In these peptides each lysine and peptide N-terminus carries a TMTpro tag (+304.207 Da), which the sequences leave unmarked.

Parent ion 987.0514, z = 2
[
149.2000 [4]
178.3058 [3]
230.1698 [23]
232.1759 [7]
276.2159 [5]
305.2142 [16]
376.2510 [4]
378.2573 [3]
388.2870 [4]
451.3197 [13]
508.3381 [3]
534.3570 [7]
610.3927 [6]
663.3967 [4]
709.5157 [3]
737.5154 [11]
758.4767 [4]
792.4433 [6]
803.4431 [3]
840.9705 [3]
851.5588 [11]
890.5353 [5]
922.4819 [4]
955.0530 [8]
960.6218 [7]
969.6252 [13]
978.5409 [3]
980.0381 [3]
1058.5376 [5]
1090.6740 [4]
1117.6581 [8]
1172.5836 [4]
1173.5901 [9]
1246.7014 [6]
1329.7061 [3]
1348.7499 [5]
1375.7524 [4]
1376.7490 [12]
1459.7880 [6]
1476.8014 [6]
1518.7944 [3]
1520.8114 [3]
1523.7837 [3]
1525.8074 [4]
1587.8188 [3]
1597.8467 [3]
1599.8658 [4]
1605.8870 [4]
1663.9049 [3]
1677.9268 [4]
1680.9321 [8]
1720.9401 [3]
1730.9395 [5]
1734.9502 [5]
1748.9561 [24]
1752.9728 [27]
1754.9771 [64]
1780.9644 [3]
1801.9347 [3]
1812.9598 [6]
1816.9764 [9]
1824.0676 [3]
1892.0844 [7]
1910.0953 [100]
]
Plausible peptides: {"KNHEEEM(+15.99)K": 0.90}
Formula: C66[13C]21H144N16[15N]6O26S
Theoretical neutral mass: 1972.0869 Da
Backbone bonds with an ion: 6 of 7
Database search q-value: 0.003
Peak labels: 305.21 tag ion, 451.32 y1, 534.36 y2-64, 663.40 y3-64, 709.52 a1, 737.52 b1, 792.44 y4-64, 851.56 b2, 955.05 parent-64^2, 960.62 a3, 978.54 parent-17^2, 1058.54 y6-64, 1117.66 b4, 1172.58 y7-64, 1246.70 b5, 1375.75 b6

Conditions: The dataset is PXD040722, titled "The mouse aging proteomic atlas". The sample was prepared from Mus musculus. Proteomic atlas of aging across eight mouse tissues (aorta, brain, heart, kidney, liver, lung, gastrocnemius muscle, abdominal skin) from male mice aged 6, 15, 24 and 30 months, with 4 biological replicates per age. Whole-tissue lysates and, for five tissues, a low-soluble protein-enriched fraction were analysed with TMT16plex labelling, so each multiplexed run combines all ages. Conditions of this sample: strain: C57BL/6J; genotype: wild type; mixed in run: ages 6, 15, 24 and 30 months. The peptides result from digestion with trypsin. Acquisition instrument: Orbitrap Fusion Lumos.